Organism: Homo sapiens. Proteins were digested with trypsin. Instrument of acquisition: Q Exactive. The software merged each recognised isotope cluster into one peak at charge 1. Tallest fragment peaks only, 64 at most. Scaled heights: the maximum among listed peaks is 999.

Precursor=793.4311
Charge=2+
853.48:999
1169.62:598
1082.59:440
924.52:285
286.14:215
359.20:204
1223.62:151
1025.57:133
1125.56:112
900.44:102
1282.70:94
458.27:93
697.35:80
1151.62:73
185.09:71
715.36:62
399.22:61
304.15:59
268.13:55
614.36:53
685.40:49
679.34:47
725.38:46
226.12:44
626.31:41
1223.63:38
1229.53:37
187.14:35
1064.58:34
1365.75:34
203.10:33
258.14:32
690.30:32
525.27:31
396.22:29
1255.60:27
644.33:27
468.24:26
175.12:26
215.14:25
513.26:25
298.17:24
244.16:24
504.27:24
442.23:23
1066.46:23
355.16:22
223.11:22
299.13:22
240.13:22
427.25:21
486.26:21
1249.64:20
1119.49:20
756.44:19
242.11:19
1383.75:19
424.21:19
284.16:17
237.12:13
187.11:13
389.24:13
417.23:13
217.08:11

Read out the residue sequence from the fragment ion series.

The precursor m/z of 793.4311 at charge 2+ translates to a neutral mass of 1584.848 Da.

With water plus a proton (19.018) as the starting point, the y ladder from the C-terminus reads:
y1 175.12: +156.10 = R
y3 359.20: +184.08 = tentatively P + S, order unknown
y4 458.27: +99.07 = V
y ion 614.36: +156.09 = tentatively R, or G + V, order unknown
y ion 685.40: +71.04 = A
y ion 756.44: +71.04 = A
y ion 853.48: +97.04 = P
y ion 924.52: +71.04 = A
y ion 1025.57: +101.05 = T
y ion 1082.59: +57.02 = G
y ion 1169.62: +87.03 = S
y ion 1282.70: +113.08 = L/I
y ion 1383.75: +101.05 = T
Last y -> MH+ (whole peptide): 202.10 = a mass that would fit T + T

From the N-terminus, the b series, with one proton (1.007) as its origin:
b2 203.10: +202.09 = tentatively A + M, or C + V, or T + T, order unknown
b3 304.15: +101.05 = T
b4 417.23: +113.08 = L/I
b5 504.27: +87.04 = S

From these steps alone: [202.09]TLSGTAPAA[156.09]V[184.08]R. Mass does not tell L from I, so L stands for either.

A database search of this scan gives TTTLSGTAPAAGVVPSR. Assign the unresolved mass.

202.09 Da is TT, whose residues add up to 202.095.
156.09 Da is GV, whose residues add up to 156.090.
184.08 Da is PS, whose residues add up to 184.085.
The whole peptide comes to 1584.847 Da, against 1584.848 measured.

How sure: 0.99
Annotated peaks: 175.12 y1; 185.09 b2-H2O; 187.14 internal TL-CO; 203.10 b2; 215.14 internal TL; 240.13 internal APA; 258.14 internal LSG; 284.16 internal VPS; 286.14 b3-H2O; 304.15 b3; 359.20 y3; 389.24 a4; 396.22 internal PAAGV; 399.22 b4-H2O; 417.23 b4; 427.25 y9++; 458.27 y4; 486.26 b5-H2O; 504.27 b5; 614.36 y6; 644.33 b7-H2O; 685.40 y7; 715.36 b8-H2O; 756.44 y8; 853.48 y9; 924.52 y10; 1025.57 y11; 1064.58 y12-H2O; 1082.59 y12; 1151.62 y13-H2O; 1169.62 y13; 1282.70 y14; 1365.75 y15-H2O; 1383.75 y15